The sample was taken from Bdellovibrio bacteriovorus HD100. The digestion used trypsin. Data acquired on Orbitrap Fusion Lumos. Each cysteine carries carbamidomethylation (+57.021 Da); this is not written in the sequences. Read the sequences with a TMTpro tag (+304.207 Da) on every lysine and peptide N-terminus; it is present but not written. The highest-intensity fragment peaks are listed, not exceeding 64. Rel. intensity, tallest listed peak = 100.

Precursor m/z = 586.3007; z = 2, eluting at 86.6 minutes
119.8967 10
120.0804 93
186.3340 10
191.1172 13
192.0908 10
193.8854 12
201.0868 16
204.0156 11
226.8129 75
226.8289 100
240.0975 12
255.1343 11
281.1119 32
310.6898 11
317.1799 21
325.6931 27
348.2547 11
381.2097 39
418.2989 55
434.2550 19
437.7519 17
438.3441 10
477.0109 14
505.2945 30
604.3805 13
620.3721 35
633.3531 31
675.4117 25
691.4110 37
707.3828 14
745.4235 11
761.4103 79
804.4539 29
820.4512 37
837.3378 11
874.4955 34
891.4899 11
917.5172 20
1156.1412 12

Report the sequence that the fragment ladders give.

Taking the precursor at m/z 586.3007 with its charge of 2+, we get a neutral mass of 1170.587 Da.

b ladder as read from the N-terminus, with a proton (1.007) as the base:
b1 418.2989: +417.2916 = L/I with the terminal +304.21
b2 604.3805: +186.0816 = W
b3 691.4110: +87.0305 = S
b4 820.4512: +129.0402 = E
b5 891.4899: +71.0387 = A
Last b ion to MH+ minus water: 262.09 = perhaps D + F, or M + M (order unknown)

From these steps alone: LWSEA<262.09>. Any L could be I.

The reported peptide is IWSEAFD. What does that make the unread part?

262.09 = FD (calculated 262.095)
Total: 1170.588 Da calculated, 1170.587 Da from the precursor.

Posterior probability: 0.95
Peaks accounted for: 281.1119 [y2+], 418.2989 [b1+], 604.3805 [b2+], 691.4110 [b3+], 820.4512 [b4+], 891.4899 [b5+], 120.0804 [F immonium]